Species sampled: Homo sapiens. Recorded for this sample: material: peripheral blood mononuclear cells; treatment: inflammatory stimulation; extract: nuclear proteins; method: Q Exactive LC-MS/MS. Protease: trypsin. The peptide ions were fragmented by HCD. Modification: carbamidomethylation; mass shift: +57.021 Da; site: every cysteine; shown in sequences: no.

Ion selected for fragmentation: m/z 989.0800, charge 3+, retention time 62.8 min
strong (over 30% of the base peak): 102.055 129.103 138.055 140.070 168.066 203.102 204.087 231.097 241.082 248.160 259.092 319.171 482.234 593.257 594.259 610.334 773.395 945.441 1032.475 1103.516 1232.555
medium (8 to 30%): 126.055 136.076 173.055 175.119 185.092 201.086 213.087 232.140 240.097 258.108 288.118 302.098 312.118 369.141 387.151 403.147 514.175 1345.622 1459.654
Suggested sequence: TEGDEEAEEEQEENLEASGDYKYSGR with an M+1 precursor [very likely]
Chemical formula: C120H178N32O56; Matched intensity: 64%; Backbone bonds with an ion: 14 of 25; Order not fixed by the main ion series: T1-E2, E5-N14, G19-D20
Peak identities:
| m/z | ion |
|---|---|
| 102.055 | imm. E |
| 136.076 | imm. Y |
| 173.055 | int. GD |
| 175.119 | y_1 |
| 201.086 | int. EA |
| 203.102 | a_2 |
| 213.087 | b_2-H2O |
| 231.097 | b_2 |
| 232.140 | y_2 |
| 240.097 | int. EQ-H2O |
| 241.082 | int. EE-H2O |
| 258.108 | int. EQ |
| 259.092 | int. EE |
| 288.118 | b_3 |
| 302.098 | int. EGD |
| 319.171 | y_3 |
| 369.141 | int. EEQ-H2O |
| 387.151 | int. EEQ |
| 403.147 | b_4 |
| 482.234 | y_4 |
| 514.175 | b_5-H2O |
| 610.334 | y_5 |
| 773.395 | y_6 |
| 945.441 | y_8 |
| 1032.475 | y_9 |
| 1103.516 | y_10 |
| 1232.555 | y_11 |
| 1345.622 | y_12 |